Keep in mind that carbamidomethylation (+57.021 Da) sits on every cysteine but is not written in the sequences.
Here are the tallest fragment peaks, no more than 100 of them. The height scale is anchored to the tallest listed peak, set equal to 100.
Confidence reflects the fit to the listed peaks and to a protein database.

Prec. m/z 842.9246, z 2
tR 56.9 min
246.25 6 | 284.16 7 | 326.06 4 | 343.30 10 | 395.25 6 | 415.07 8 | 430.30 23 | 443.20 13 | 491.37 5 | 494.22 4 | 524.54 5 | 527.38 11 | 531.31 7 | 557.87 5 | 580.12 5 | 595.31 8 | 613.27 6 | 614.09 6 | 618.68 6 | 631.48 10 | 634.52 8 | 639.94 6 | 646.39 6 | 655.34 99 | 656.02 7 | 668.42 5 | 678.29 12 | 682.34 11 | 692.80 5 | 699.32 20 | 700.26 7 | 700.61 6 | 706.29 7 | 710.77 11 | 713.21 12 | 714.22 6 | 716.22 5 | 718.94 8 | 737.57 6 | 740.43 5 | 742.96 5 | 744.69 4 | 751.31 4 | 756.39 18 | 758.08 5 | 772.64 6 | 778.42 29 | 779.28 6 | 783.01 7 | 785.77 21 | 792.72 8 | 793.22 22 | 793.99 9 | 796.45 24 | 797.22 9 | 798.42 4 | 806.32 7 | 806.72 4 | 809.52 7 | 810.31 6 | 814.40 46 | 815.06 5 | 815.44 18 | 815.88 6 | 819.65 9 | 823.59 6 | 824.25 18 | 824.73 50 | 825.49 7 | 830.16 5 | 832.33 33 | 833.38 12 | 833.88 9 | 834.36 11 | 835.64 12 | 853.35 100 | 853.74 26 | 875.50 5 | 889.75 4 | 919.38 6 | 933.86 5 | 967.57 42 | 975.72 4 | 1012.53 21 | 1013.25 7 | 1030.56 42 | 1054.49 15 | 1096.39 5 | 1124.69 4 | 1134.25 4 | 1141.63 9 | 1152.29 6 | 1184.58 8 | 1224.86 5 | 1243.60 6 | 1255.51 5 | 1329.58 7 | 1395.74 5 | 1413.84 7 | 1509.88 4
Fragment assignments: 853.35 = y9, 655.34 = y7, 814.40 = b8-H2O, 967.57 = y10, 1030.56 = b10, 832.33 = b8, 430.30 = y4, 1012.53 = b10-H2O, 756.39 = y8, 1054.49 = y11, 443.20 = b4, 833.38 = b8 isotope, 678.29 = y14++, 343.30 = y3, 631.48 = b6, 1141.63 = y12, 833.88 = p-H2O++, 1184.58 = b12, 1413.84 = b15, 613.27 = b6-H2O, 1255.51 = b13, 1395.74 = b15-H2O, 742.96 = y15++
Proposed peptide: SLEITSSNPTPGASAPR (prob. 0.99)
Formula: C70H117N21O27 | Backbone bonds with an ion: 13 of 16 | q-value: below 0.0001 | From protein: EF-hand domain-containing protein (AB1Y20_012509, A0AB34II28) | Protein positions: 3518-3534 | Protein's organism: Prymnesium parvum

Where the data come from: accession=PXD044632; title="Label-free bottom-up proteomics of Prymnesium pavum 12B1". The sample under study is from Prymnesium parvum. Bottom-up label-free proteomics of the haptophyte alga Prymnesium parvum strain 12B1, aimed at finding tryptic peptides that confirm expression of the putative giant PKZILLA polyketide synthase proteins. One cell pellet was digested and injected three times as technical replicates. Sample details: strain: 12B1; material: lyophilized cell pellet; extract: tryptic peptides (urea/SDS lysate). Digested with trypsin. Note that the data were acquired on Orbitrap Fusion with CID fragmentation. Expect fragment mass errors of up to 0.5 m/z.